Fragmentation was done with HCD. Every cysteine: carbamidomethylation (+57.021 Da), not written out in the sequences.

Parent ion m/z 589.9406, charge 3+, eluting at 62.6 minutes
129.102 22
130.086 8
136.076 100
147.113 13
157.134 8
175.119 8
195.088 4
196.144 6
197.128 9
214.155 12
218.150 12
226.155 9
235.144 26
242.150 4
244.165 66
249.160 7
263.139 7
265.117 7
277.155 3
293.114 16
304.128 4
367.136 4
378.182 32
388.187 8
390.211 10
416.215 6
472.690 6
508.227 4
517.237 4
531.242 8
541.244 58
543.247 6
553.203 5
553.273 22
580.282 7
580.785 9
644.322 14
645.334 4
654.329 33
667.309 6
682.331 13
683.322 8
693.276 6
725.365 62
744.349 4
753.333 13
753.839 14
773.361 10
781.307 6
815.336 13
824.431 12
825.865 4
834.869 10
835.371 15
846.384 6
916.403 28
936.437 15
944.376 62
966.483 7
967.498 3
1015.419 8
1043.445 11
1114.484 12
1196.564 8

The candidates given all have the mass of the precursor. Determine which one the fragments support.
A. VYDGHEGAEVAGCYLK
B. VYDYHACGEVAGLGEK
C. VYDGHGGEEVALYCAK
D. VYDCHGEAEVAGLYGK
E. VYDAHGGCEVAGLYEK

It is C, VYDGHGGEEVALYCAK. Number of matched b and y ions: 6 for A, 4 for B, 17 for C, 4 for D and 4 for E.

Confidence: very high
Assignments:
ion	m/z
y(1)	147.113
y(2)	218.150
y(3)	378.182
y(4)	541.244
y(5)	654.329
y(6)	725.365
y(7)	824.431
y(11)	1196.564
y(12) 2+	667.309
y(14) 2+	753.333
y(15) 2+	834.869
b(2)	263.139
b(8)	815.336
b(9)	944.376
b(9) 2+	472.690
b(10)	1043.445
b(11)	1114.484
y(1)-H2O	129.102
y(1)-NH3	130.086
y(15)-H2O 2+	825.865
a(2)	235.144
int(GH)	195.088
int(LY-CO)	249.160
int(LY)	277.155
int(DGHG)	367.136
imm Y	136.076
y(14) 2+ iso1	753.839
y(15) 2+ iso1	835.371